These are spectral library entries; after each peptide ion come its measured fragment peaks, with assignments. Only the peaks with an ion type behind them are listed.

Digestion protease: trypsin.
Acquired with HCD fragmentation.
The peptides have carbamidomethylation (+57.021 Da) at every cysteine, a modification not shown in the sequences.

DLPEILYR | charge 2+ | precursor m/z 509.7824
84.045 (0.142) = Imm-E-H2O
86.097 (1.000) = Imm-L/I
88.040 (0.038) = a1+
102.055 (0.069) = Imm-E
112.087 (0.042) = Imm-R-NH3
136.075 (0.136) = Imm-Y
158.091 (0.051) = y1-NH3+
175.119 (0.260) = y1+
183.149 (0.032) = internal-LP-CO
199.107 (0.208) = internal-PE-CO
201.123 (0.493) = a2+
211.143 (0.018) = internal-LP
215.137 (0.041) = internal-EI-CO
227.102 (0.278) = internal-PE
229.118 (0.032) = b2+
243.133 (0.030) = internal-EI
321.154 (0.061) = y2-NH3+
338.181 (0.049) = y2+
340.186 (0.075) = internal-LPE
395.728 (0.060) = y6++
434.241 (0.017) = y3-NH3+
451.265 (0.093) = y3+
564.349 (0.261) = y4+
675.384 (0.040) = y5-H2O+
693.392 (0.230) = y5+
790.444 (0.182) = y6+
Est. probability: 0.99